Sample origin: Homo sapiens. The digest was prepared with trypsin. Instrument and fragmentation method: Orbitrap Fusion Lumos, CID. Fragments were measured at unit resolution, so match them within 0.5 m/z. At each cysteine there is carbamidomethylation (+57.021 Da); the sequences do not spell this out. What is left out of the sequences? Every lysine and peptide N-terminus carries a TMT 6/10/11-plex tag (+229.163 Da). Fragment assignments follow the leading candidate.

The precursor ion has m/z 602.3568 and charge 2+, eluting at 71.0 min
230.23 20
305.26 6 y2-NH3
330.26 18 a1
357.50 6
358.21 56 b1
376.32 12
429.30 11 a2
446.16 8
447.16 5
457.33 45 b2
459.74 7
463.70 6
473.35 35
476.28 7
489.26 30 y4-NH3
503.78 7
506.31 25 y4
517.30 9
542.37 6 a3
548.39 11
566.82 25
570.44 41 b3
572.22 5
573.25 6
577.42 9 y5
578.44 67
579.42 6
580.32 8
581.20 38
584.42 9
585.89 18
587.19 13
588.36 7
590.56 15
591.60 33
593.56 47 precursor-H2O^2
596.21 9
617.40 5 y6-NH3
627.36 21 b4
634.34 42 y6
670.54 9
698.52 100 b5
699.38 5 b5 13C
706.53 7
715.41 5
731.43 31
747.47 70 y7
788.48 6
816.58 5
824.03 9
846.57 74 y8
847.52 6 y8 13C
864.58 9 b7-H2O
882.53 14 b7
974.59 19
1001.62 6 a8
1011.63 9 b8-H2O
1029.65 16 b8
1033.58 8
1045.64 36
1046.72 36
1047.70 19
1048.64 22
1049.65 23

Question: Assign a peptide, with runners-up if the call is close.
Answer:
1. QVLGAPSFR [secure]

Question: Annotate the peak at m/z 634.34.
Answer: The peak at m/z 634.34 is assigned to y6, which represents the last 6 residues (GAPSFR), charge 1+.

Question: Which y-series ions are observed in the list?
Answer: y4, y5, y6, y7 and y8.